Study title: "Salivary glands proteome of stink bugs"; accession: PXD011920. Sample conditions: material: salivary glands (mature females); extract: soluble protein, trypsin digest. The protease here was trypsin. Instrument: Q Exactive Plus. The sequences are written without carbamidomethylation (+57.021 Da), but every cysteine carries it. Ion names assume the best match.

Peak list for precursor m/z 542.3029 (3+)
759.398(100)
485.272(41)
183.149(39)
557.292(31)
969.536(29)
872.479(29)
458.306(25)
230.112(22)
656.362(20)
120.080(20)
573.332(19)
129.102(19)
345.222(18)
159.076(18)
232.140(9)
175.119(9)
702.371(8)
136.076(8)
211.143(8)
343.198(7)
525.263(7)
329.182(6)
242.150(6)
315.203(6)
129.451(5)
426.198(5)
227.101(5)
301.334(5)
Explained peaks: 175.119 y1, 232.140 y2, 345.222 y3, 458.306 y4, 573.332 y5, 702.371 y6, 759.398 y7, 872.479 y8, 969.536 y9, 485.272 y9^2+, 159.076 b2, 230.112 b3, 343.198 b4, 557.292 b6, 656.362 b7, 315.203 a4, 183.149 int PI-CO, 211.143 int PI, 242.150 int GAI
Top candidate: TGAIVDVPIGEDLLGR
Certainty: very strong, 99%
Calculated monoisotopic mass: 1623.8832 Da
Precursor mass error: +2.3 ppm
Intensity explained: 85%
Cleavages seen: 13 of 15
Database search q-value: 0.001
Neutral mass: 1623.887 Da
Order not fixed by the main ion series: T1-G2, V5-D6